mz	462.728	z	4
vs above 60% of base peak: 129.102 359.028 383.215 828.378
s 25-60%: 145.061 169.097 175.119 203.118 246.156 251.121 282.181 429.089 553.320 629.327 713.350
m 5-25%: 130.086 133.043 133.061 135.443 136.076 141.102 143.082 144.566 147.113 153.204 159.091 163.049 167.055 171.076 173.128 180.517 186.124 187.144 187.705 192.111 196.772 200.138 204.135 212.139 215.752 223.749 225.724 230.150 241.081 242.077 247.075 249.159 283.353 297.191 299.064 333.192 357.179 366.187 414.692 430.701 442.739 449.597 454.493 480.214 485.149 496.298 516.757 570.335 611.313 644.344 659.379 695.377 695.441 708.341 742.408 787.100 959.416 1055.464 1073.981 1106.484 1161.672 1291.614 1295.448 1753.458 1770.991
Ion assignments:
* 133.043 = imm. C(cam)
* 145.061 = b2
* 175.119 = y1
* 192.111 = y3^2
* 246.156 = y2
* 282.181 = int(PAI)
* 297.191 = int(KPA)
* 357.179 = y6^2
* 366.187 = y3-NH3
* 383.215 = y3
* 414.692 = y7^2
* 480.214 = y8^2
* 496.298 = y4
* 553.320 = y5
* 611.313 = b7-H2O
* 629.327 = b7
* 713.350 = y6
* 742.408 = b8
* 828.378 = y7
* 959.416 = y8
* 1106.484 = y9
Best hit: SGSTKPAIFMDC(cam)GIHAR (secure, 99%)
Mods: carbamidomethylation on C12 | Molecular formula: C78H126N24O24S2 | Calculated mass: 1846.8818 Da | Explained intensity: 42% | Bonds covered: 11 of 16 | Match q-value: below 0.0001 | Observed mass: 1846.883 Da | Residues the ladder does not order: S1-G2, S3-A7

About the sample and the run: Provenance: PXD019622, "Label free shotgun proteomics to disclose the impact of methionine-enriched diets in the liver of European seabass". The sample was prepared from Dicentrarchus labrax. Sample conditions: material: liver; time: 85 days of feeding. Digestion: trypsin. The peptides were measured on Q Exactive.